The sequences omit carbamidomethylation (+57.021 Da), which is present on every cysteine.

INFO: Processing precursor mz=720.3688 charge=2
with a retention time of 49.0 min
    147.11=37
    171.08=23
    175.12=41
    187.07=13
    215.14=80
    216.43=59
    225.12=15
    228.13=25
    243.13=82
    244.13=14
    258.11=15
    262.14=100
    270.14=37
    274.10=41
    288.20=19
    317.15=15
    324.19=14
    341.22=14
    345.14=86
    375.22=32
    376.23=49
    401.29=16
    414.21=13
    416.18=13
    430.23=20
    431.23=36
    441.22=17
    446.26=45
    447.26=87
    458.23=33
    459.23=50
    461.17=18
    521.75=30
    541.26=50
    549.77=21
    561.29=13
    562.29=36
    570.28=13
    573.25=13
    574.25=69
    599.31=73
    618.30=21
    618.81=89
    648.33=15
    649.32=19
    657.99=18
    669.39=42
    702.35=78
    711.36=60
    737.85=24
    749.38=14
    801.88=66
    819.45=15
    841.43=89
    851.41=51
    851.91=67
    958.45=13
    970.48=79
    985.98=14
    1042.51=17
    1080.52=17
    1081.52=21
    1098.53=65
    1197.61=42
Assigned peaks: 841.43: y7+; 243.13: b2+; 215.14: a2+; 970.48: y8+; 599.31: b5+; 1098.53: y9+; 711.36: precursor-H2O++; 541.26: y9-NH3++; 1197.61: y10+; 669.39: y5+; 175.12: y1+; 1081.52: y9-NH3+; 549.77: y9++; 288.20: y2+; 1080.52: y9-H2O+; 401.29: y3+; 225.12: b2-H2O+; 341.22: int. IVQ; 324.19: b3-H2O+
Best match: EIVQEGDHMIIR, 99%
Chemical formula: C61H102N18O20S
Precursor error: -0.6 ppm
Residues whose order the peaks leave open: E1-I2, G6-D7, H8-M9

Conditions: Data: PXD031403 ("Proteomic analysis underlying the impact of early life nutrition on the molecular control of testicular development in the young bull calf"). Source organism: Bos taurus. Sample details: material: testes parenchyma. enzyme=trypsin. Setup: Q Exactive, HCD.